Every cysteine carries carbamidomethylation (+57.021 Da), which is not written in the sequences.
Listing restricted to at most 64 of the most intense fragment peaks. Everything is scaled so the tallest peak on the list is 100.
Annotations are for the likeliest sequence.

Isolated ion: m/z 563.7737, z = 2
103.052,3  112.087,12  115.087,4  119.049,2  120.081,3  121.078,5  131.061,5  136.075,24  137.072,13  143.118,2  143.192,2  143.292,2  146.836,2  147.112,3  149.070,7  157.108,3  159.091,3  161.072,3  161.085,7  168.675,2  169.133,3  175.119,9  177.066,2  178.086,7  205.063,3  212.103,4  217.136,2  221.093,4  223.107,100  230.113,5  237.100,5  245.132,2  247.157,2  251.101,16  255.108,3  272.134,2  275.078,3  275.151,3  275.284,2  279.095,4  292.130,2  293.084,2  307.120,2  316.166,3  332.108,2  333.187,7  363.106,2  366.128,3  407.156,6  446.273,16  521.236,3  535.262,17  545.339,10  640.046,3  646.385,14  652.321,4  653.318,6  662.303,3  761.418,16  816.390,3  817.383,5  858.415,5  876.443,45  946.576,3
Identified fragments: [(175.119, "y(1)"), (333.187, "y(3)"), (446.273, "y(4)"), (545.339, "y(5)"), (646.385, "y(6)"), (761.418, "y(7)"), (876.443, "y(8)"), (251.101, "b(2)"), (366.128, "b(3)"), (157.108, "y(1)-H2O"), (316.166, "y(3)-NH3"), (858.415, "y(8)-H2O"), (223.107, "a(2)"), (279.095, "internal YD"), (332.108, "internal DDT"), (112.087, "R-NH3 immonium"), (136.075, "Y immonium")]
Top hit: SYDDTVISAR, probability 99%
PTMs: none; Elemental formula: C47H75N13O19; Calculated monoisotopic mass: 1125.5302 Da; Backbone bonds with an ion: 7 of 9; Precursor neutral mass: 1125.533 Da; Specificity: one end was not made by the enzyme

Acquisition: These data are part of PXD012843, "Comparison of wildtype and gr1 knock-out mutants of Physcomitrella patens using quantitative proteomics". This one is from Physcomitrium patens. Conditions of this sample: material: protonema; treatment: low light; mixed genotypes: wild type background (plastid roGFP2 sensor line) and gr1 knockout. The peptides result from digestion with trypsin. Instrument used: Q Exactive. Fragmentation used: HCD.